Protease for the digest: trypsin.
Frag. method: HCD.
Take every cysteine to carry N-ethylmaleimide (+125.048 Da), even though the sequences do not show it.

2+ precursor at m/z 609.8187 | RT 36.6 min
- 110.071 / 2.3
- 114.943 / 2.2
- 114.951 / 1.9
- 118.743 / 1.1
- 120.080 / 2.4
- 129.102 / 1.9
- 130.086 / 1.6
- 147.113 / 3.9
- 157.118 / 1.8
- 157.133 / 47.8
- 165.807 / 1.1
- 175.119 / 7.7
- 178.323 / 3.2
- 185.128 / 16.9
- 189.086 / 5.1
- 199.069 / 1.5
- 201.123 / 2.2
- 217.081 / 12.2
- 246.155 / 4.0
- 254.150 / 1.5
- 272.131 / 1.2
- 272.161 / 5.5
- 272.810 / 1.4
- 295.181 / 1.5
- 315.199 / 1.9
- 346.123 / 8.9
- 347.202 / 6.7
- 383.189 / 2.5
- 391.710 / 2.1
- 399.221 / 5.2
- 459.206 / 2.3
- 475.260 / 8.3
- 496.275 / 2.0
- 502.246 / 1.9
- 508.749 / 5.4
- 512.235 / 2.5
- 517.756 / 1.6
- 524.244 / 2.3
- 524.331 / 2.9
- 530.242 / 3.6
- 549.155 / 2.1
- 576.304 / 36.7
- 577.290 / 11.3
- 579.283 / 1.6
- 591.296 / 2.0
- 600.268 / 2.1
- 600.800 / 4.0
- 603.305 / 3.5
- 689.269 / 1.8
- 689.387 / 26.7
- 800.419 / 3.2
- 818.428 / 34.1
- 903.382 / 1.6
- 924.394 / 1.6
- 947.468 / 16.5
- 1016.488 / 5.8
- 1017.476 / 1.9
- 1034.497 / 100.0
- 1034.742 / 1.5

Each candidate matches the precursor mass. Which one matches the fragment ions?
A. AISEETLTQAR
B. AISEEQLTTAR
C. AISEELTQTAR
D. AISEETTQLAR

C, i.e. AISEELTQTAR. Matches (b and y ions) = 11 for A, 11 for B, 13 for C and 10 for D.

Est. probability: 99%
Labelled peaks: 157.133 a2, 175.119 y1, 185.128 b2, 189.086 internal-SE-CO, 199.069 internal-SE-H2O, 201.123 internal-IS, 217.081 internal-SE, 246.155 y2, 254.150 b3-H2O, 272.161 b3, 346.123 internal-SEE, 347.202 y3, 383.189 b4-H2O, 459.206 internal-ISEE, 475.260 y4, 502.246 a5, 508.749 y9-H2O++, 512.235 b5-H2O, 517.756 y9++, 530.242 b5, 576.304 y5, 600.800 prec-H2O++, 689.387 y6, 800.419 y7-H2O, 818.428 y7, 947.468 y8, 1016.488 y9-H2O, 1017.476 y9-NH3, 1034.497 y9